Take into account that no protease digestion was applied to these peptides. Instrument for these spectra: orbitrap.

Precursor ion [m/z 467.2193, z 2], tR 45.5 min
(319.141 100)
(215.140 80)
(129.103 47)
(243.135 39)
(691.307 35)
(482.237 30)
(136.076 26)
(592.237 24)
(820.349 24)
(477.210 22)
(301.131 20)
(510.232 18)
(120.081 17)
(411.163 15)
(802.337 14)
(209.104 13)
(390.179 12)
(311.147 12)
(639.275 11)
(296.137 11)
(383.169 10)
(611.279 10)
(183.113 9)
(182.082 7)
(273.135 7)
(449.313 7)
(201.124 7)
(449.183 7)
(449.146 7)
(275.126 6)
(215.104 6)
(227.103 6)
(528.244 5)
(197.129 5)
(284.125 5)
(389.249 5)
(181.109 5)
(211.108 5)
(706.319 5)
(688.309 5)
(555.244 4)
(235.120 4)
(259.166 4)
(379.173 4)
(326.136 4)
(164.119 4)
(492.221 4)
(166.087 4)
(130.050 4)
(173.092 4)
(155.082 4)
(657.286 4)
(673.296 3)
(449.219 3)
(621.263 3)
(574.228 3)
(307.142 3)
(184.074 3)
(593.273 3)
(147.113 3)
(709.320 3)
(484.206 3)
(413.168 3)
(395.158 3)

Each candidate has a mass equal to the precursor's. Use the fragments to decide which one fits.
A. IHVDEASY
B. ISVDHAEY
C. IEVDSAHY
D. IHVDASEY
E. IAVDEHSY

Option: C; peptide: IEVDSAHY.

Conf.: 99%
Assigned peaks:
319.14: y2
215.14: a2
243.14: b2
691.31: y6
136.08: imm. Y
592.24: y5
820.35: y7
477.21: y4
301.13: y2-H2O
411.16: int. DSAH
802.34: y7-H2O
209.10: int. AH
390.18: y3
296.14: int. SAH
182.08: y1
215.10: int. VD
181.11: int. AH-CO
673.30: y6-H2O
574.23: y5-H2O